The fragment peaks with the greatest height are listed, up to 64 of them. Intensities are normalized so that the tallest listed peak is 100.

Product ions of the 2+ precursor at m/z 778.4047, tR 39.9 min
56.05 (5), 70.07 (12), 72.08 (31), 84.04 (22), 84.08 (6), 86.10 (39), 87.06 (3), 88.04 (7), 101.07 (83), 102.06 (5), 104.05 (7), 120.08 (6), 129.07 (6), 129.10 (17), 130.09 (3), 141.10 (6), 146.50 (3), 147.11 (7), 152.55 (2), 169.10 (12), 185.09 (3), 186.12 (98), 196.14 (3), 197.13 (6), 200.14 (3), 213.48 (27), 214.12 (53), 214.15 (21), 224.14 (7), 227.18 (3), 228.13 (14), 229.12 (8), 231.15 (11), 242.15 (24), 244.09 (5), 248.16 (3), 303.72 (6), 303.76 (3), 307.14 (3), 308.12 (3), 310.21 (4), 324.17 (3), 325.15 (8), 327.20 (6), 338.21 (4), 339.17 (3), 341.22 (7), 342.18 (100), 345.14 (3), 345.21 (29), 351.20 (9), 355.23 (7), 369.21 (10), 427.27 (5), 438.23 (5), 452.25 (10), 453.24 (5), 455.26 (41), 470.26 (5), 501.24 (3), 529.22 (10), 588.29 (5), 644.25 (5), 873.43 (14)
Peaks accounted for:
147.11: y1 +K
248.16: y2 +T
345.21: y3 +P
588.29: y5 +NE
873.43: y8 +PST
214.12: b2 +NV
342.18: b3 +Q
455.26: b4 +L
129.10: y1-H2O
130.09: y1-NH3
327.20: y3-H2O
324.17: b3-H2O
325.15: b3-NH3
438.23: b4-NH3
87.06: a1
186.12: a2
427.27: a4
185.09: int. PS
200.14: int. VQ-CO
214.15: int. QL-CO
227.18: int. LI
228.13: int. VQ
229.12: int. ID
242.15: int. QL
244.09: int. NE
341.22: int. VQL
345.14: int. TNE
355.23: int. QLI
470.26: int. QLID
529.22: int. PSTNE
70.07: Imm-P
72.08: Imm-V
84.04: Imm-E-H2O
84.08: Imm-K-NH3
86.10: Imm-L/I
88.04: Imm-D
101.07: Imm-Q
102.06: Imm-E
Likeliest peptide: NVQLIDPSTNEPTK (99%)
Elemental formula: C66H110N18O25; Precursor error: +3.8 ppm; Matched intensity: 81%; Bond coverage: 8 of 13; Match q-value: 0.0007; Protein: Large ribosomal subunit protein uL24 (rplX, A0A3F3H012); Taxon: Fructobacillus tropaeoli; Measured neutral mass: 1554.795 Da; Residues the ladder does not order: N1-V2, I5-D6, P7-T9, N10-E11

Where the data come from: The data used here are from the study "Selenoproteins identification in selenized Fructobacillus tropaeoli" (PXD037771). Source organism: Fructobacillus tropaeoli. Conditions of this sample: strain: CRL 2034; material: cell-free extract; medium: MRSf; time: 24 h growth; extract: size-exclusion chromatography selenium peak fraction, trypsin digest. Proteolytic enzyme: trypsin. Instrument = Q Exactive HF; fragmentation = HCD.